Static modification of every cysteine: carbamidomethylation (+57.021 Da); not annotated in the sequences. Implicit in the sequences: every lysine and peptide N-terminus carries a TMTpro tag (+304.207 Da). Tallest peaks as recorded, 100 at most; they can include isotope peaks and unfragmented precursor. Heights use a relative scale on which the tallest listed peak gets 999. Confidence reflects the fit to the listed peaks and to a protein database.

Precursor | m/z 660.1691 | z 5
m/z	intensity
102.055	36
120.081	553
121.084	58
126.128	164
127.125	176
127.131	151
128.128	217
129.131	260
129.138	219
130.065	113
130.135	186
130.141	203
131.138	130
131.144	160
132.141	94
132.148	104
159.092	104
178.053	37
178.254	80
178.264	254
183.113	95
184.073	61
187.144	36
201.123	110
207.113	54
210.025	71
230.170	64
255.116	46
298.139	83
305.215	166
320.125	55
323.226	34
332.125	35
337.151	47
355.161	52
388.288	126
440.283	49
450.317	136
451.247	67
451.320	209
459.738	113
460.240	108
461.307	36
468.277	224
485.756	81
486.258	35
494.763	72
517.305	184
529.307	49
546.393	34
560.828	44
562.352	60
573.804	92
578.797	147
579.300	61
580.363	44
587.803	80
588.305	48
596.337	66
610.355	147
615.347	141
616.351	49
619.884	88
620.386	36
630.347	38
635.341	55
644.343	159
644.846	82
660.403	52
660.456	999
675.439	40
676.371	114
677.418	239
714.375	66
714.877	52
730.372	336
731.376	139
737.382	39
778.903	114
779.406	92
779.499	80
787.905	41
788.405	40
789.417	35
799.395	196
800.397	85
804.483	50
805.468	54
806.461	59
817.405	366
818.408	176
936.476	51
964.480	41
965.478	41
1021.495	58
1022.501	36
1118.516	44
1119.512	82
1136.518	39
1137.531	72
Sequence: SHFPQSWLWTIEELKEPEK
Estimated confidence: 99%
Modified residues: only the fixed ones
Cleavages seen: 14 of 18
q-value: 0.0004
Protein: Complement C3 (C3, P01027)
Taxon: Mus musculus
Neutral mass: 3295.809 Da
Peaks accounted for: {"451.320": "y1", "580.363": "y2", "677.418": "y3", "806.461": "y4", "619.884": "y5(2+)", "805.468": "y8(2+)", "529.307": "b2", "676.371": "b3", "451.247": "b5(2+)", "494.763": "b6(2+)", "587.803": "b7(2+)", "644.343": "b8(2+)", "737.382": "b9(2+)", "787.905": "b10(2+)", "562.352": "y2-H2O", "485.756": "b6-H2O(2+)", "578.797": "b7-H2O(2+)", "635.341": "b8-H2O(2+)", "778.903": "b10-H2O(2+)", "964.480": "b13-H2O(2+)", "675.439": "ELK internal", "804.483": "EELK internal", "102.055": "imm. E", "120.081": "imm. F", "159.092": "imm. W", "305.215": "tag ion", "126.128": "reporter", "127.125": "reporter", "127.131": "reporter", "128.128": "reporter", "129.131": "reporter", "129.138": "reporter", "130.135": "reporter", "130.141": "reporter", "131.138": "reporter", "131.144": "reporter", "132.141": "reporter", "132.148": "reporter", "121.084": "imm. F iso1", "486.258": "b6-H2O(2+) iso1", "579.300": "b7-H2O(2+) iso1", "588.305": "b7(2+) iso1", "620.386": "y5(2+) iso1", "644.846": "b8(2+) iso1", "779.406": "b10-H2O(2+) iso1", "788.405": "b10(2+) iso1"}

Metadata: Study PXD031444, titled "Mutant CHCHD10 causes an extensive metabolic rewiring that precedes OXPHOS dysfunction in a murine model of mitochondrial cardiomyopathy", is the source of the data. The sample comes from Mus musculus. Recorded for this sample: material: heart. The sample was digested using trypsin. Instrument: Orbitrap Fusion Lumos, HCD.